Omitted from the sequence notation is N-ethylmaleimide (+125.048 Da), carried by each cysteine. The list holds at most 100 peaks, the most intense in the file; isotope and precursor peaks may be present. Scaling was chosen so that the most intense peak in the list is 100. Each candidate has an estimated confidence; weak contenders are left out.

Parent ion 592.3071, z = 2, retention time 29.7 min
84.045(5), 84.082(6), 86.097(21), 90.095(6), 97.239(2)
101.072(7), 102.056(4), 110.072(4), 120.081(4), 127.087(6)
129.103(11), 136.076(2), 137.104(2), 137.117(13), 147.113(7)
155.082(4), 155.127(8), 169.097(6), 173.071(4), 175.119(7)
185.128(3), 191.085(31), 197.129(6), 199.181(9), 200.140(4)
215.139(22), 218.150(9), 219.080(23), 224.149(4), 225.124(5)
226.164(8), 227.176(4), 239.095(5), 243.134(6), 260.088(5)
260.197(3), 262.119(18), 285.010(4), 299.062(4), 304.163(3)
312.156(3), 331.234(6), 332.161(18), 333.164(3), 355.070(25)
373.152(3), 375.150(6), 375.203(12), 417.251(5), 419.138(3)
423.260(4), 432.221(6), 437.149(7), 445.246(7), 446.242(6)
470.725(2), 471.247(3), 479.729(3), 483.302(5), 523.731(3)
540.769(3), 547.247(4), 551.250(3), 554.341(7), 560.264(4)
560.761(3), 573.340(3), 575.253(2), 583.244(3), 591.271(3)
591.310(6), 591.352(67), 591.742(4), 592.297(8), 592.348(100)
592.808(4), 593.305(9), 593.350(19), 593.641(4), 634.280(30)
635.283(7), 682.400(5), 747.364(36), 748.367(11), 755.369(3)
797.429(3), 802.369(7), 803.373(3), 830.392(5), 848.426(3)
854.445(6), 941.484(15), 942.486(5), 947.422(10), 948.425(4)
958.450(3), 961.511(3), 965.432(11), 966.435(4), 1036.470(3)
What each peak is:
84.05	E-H2O immonium
86.10	L/I immonium
101.07	Q immonium
102.06	a1+
137.12	y1-H2O+
155.13	y1+
215.14	a2+
225.12	b2-H2O+
226.16	y2+
243.13	b2+
260.09	internal SGD
312.16	b3-H2O+
471.25	y10++
483.30	y5+
554.34	y6+
682.40	y7+
797.43	y8+
854.45	y9+
941.48	y10+
942.49	y10+ M+1
958.45	b10+
Putative IDs: {"ELSGDQASAVAK[Label:13C(6)15N(2)]": "very high"}
Elemental formula: C42[13C]6H82N12[15N]2O20
Precursor mass error: +2.1 ppm
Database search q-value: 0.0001
From protein: Caprin homolog (Capr, Q9I7D3)
Residues: 142-153
Taxon: Drosophila melanogaster
Precursor neutral mass: 1182.600 Da
Order taken from the database: E1-L2, S8-V10

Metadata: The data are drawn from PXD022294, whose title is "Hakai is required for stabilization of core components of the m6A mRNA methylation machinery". The analysed material came from Drosophila melanogaster. Experimental condition: strain: S2R+; material: cells; silac mix: Hakai knockdown (heavy) vs lacZ control knockdown (light), forward. The proteins underwent trypsin digestion. Acquisition: HCD on Q Exactive Plus.